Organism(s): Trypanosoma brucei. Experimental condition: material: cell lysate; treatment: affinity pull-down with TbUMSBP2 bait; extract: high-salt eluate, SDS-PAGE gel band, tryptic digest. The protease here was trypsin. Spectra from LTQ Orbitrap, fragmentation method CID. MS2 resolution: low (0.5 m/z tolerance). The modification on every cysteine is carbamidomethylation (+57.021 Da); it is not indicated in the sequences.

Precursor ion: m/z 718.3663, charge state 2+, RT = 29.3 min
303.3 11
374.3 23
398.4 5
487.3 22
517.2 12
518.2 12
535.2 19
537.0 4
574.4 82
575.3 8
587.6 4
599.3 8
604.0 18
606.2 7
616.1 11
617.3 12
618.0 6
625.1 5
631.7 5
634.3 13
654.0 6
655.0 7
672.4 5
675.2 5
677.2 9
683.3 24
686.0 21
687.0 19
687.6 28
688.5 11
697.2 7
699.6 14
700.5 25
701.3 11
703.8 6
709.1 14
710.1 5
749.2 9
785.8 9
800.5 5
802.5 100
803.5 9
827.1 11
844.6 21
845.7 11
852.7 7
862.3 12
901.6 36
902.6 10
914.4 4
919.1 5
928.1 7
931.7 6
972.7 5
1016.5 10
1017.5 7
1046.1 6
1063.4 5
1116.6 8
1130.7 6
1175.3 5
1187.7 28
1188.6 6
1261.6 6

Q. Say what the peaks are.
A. 303.3 -> y2 +QR, 374.3 -> y3 +A, 487.3 -> y4 +L, 574.4 -> y5 +S, 687.6 -> y6 +I, 802.5 -> y7 +D, 901.6 -> y8 +V, 1016.5 -> y9 +D, 1130.7 -> y10 +N, 1187.7 -> y11 +G, 535.2 -> b5, 634.3 -> b6 +V, 749.2 -> b7 +D, 862.3 -> b8 +I, 1261.6 -> b12, 517.2 -> b5-H2O, 518.2 -> b5-NH3, 617.3 -> b6-NH3, 1116.6 -> b11-NH3, 575.3 -> y5 13C, 688.5 -> y6 13C, 803.5 -> y7 13C, 902.6 -> y8 13C, 1017.5 -> y9 13C, 1188.6 -> y11 13C

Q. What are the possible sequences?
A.
1) FTGNDVDISLAQR: 0.99

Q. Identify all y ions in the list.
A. y2, y3, y4, y5, y6, y7, y8, y9, y10 and y11.

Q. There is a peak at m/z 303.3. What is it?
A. The identity of the m/z 303.3 peak is y2: the last 2 residues (QR), charge 1+.